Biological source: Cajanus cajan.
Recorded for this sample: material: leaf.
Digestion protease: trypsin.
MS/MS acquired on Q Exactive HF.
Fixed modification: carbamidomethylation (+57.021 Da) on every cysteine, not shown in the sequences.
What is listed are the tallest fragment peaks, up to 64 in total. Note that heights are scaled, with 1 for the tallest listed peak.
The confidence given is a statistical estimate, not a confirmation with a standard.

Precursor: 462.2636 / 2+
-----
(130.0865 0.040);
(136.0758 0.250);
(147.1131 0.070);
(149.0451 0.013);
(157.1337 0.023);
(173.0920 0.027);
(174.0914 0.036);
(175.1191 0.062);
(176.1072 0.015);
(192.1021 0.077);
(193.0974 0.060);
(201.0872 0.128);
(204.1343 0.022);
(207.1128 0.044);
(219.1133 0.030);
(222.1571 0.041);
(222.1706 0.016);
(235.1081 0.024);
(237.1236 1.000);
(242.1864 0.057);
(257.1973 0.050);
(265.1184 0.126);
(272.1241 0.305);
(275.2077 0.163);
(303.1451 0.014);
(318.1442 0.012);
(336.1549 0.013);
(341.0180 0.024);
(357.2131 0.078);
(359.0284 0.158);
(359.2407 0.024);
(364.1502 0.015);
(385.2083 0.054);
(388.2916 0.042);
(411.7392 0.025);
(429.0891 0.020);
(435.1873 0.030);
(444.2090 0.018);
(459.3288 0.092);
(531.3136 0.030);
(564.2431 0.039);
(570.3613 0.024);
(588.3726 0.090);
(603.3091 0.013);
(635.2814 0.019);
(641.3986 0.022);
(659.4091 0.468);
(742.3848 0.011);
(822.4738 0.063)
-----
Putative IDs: {"TYAEAIKK": 0.99}
Modified residues: none
Formula: C42H70N10O13
Theoretical neutral mass: 922.5124 Da
Intensity explained: 79%
Labelled peaks:
-----
(130.0865 0.040) <y1-NH3>;
(136.0758 0.250) <Y immonium>;
(147.1131 0.070) <y1>;
(149.0451 0.013) <?>;
(157.1337 0.023) <?>;
(173.0920 0.027) <int(AE-CO)>;
(174.0914 0.036) <?>;
(175.1191 0.062) <?>;
(176.1072 0.015) <?>;
(192.1021 0.077) <?>;
(193.0974 0.060) <?>;
(201.0872 0.128) <int(AE)>;
(204.1343 0.022) <?>;
(207.1128 0.044) <int(YA-CO)>;
(219.1133 0.030) <?>;
(222.1571 0.041) <?>;
(222.1706 0.016) <?>;
(235.1081 0.024) <int(YA)>;
(237.1236 1.000) <a2>;
(242.1864 0.057) <int(IK)>;
(257.1973 0.050) <y2-H2O>;
(265.1184 0.126) <b2>;
(272.1241 0.305) <int(AEA)>;
(275.2077 0.163) <y2>;
(303.1451 0.014) <?>;
(318.1442 0.012) <b3-H2O>;
(336.1549 0.013) <b3>;
(341.0180 0.024) <?>;
(357.2131 0.078) <?>;
(359.0284 0.158) <?>;
(359.2407 0.024) <?>;
(364.1502 0.015) <int(YAE)>;
(385.2083 0.054) <int(AEAI)>;
(388.2916 0.042) <y3>;
(411.7392 0.025) <y7^2>;
(429.0891 0.020) <?>;
(435.1873 0.030) <int(YAEA)>;
(444.2090 0.018) <?>;
(459.3288 0.092) <y4>;
(531.3136 0.030) <?>;
(564.2431 0.039) <?>;
(570.3613 0.024) <y5-H2O>;
(588.3726 0.090) <y5>;
(603.3091 0.013) <?>;
(635.2814 0.019) <?>;
(641.3986 0.022) <y6-H2O>;
(659.4091 0.468) <y6>;
(742.3848 0.011) <?>;
(822.4738 0.063) <y7>
-----